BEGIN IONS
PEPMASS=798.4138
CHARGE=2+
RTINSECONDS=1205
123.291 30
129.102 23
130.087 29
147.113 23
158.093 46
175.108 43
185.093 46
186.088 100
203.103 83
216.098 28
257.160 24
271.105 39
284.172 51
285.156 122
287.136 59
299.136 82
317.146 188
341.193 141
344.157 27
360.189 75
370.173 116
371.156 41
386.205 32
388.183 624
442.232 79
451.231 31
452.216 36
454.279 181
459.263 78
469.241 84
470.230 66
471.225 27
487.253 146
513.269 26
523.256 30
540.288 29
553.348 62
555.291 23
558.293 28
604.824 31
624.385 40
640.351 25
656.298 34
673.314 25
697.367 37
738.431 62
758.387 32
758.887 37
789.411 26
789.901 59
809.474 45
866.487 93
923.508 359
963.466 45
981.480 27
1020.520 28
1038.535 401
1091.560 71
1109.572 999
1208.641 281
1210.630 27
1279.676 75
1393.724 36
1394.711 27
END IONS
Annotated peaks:
129.102 y1-18
130.087 y1-17
147.113 y1
158.093 int(NA-28)
175.108 a2
185.093 b2-18
186.088 int(NA)
203.103 b2
216.098 int(TN)
284.172 y2
285.156 int(NAV)
287.136 int(TNA)
299.136 b3-18
317.146 b3
341.193 y3
360.189 a4
370.173 b4-18
371.156 b4-17
386.205 int(TNAV)
388.183 b4
454.279 y4
469.241 b5-18
470.230 b5-17
487.253 b5
553.348 y5
555.291 y12^2
558.293 b6
604.824 y13^2
624.385 y6
673.314 b7
697.367 y15^2
738.431 y7
789.411 precursor-18^2
789.901 precursor-17^2
866.487 y9
923.508 y10
1020.520 y11-18
1038.535 y11
1091.560 y12-18
1109.572 y12
1208.641 y13
1279.676 y14
1393.724 y15
Peptide: TTNAVADGGANAVLGHK, probability 99%
Modifications: none
Chemical formula: C66H110N22O24
Precursor mass error: +4.2 ppm
Share of listed intensity explained: 87%
Cleavages seen: 14 of 16
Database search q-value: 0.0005
Order taken from the database: G9-A10

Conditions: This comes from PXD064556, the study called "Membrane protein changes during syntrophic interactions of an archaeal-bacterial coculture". The study's record names Nitratidesulfovibrio vulgaris str. Hildenborough and Methanococcus maripaludis S2. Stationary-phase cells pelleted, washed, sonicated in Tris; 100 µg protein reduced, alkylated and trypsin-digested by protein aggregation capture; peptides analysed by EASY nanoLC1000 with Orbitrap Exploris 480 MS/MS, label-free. Experimental condition: treatment: monoculture; material: whole cells; medium: CCMA medium, anaerobic, 37 °C; time: stationary phase. Proteolytic enzyme: trypsin. Mass spectrometer Orbitrap Exploris 480, fragmentation HCD.